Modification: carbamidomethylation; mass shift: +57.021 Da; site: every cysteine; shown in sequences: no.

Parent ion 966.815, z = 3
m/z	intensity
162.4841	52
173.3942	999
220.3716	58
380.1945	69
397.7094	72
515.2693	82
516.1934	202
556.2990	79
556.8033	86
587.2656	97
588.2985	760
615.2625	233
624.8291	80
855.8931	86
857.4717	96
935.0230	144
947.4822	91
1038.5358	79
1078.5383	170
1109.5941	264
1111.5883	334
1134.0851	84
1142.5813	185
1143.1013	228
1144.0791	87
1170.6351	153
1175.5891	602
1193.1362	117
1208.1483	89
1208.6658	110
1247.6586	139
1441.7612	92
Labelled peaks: 1078.5383 (y10+), 1175.5891 (y11+ +P), 588.2985 (y11++), 516.1934 (b5+), 615.2625 (b6+ +V), 380.1945 (y7-H2O++), 1111.5883 (y11-CH4SO+), 556.2990 (y11-CH4SO++), 1134.0851 (y24-NH3++), 587.2656 (a6+), 556.8033 (y11-CH4SO++ 13C)
Putative IDs:
  DDVGEVPLGGTAVGTGLNAPPGFADGVLM(ox)R (low)
Precursor neutral mass: 2897.423 Da

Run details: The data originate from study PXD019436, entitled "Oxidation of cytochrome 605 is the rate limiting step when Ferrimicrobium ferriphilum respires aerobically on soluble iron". The biological material was derived from Ferrimicrobium acidiphilum DSM 19497. Experimental condition: run type: fraction series; strain: DSM 19497; material: cells; fraction: basic reverse phase fraction 11. Digestion enzyme: trypsin. Instrument: Orbitrap Fusion; fragmentation: HCD.